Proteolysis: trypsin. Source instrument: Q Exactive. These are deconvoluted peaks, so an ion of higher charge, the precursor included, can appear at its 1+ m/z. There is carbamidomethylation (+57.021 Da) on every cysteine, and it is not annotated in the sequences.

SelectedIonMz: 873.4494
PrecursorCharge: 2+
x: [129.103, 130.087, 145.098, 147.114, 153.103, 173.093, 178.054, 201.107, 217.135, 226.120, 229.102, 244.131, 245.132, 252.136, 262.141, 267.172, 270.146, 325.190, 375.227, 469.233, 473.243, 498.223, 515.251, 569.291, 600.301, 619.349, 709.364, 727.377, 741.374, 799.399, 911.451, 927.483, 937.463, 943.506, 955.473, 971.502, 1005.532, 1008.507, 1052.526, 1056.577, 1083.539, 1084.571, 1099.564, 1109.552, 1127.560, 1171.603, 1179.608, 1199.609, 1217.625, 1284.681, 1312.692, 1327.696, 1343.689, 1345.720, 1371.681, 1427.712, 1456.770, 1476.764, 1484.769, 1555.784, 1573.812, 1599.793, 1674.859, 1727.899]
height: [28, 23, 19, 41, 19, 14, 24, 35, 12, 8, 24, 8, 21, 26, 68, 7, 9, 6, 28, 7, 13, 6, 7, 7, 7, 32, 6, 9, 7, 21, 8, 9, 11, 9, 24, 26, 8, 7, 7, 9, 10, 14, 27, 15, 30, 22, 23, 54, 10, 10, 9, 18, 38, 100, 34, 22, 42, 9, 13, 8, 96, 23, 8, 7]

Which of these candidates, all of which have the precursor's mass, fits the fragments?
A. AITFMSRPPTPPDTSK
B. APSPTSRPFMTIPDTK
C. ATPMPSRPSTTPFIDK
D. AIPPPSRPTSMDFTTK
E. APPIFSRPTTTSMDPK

Candidate C.

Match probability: 99%
Ion assignments:
| m/z | ion |
|---|---|
| 1345.720 | y12 |
| 1573.812 | y14 |
| 262.141 | y2 |
| 1456.770 | a14 |
| 147.114 | y1 |
| 1343.689 | a13 |
| 201.107 | internal PM-CO |
| 1371.681 | b13 |
| 619.349 | y5 |
| 1127.560 | b11 |
| 129.103 | y1-H2O |
| 375.227 | y3 |
| 1099.564 | a11 |
| 252.136 | b3-H2O |
| 229.102 | internal PM |
| 1599.793 | b15 |
| 130.087 | y1-NH3 |
| 245.132 | internal PF |
| 145.098 | a2 |
| 1109.552 | b11-H2O |
| 173.093 | b2 |
| 473.243 | internal PFID |
| 1484.769 | b14 |
| 217.135 | internal PF-CO |
| 1476.764 | y13 |
| 270.146 | b3 |
| 1005.532 | y9 |
| 244.131 | y2-H2O |
| 1674.859 | y15 |
| 1008.507 | b10-H2O |
| 741.374 | b7 |
| 569.291 | internal PMPSR |